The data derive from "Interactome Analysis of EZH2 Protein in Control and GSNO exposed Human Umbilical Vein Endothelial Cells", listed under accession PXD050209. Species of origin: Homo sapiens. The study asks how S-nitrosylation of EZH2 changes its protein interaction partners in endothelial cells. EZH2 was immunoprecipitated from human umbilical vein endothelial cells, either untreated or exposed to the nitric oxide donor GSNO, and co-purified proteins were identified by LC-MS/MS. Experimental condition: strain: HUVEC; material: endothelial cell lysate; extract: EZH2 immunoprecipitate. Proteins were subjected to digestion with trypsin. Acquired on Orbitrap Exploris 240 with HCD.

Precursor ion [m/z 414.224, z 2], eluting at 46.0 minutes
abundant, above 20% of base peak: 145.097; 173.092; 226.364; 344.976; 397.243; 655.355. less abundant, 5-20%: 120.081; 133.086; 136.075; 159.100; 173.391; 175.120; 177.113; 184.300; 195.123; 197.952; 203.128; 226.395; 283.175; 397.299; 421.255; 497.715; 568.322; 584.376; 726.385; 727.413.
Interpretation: TASFFVR, confident
Modifications: none | Formula: C39H58N10O10 | Species: Homo sapiens | Neutral mass: 826.433 Da | Residues the ladder does not order: T1-A2, F5-V6
Labelled peaks: 655.355 = y5 | 145.097 = a2 | 173.092 = b2 | 421.255 = y3 | 175.120 = y1 | 568.322 = y4 | 120.081 = Imm-F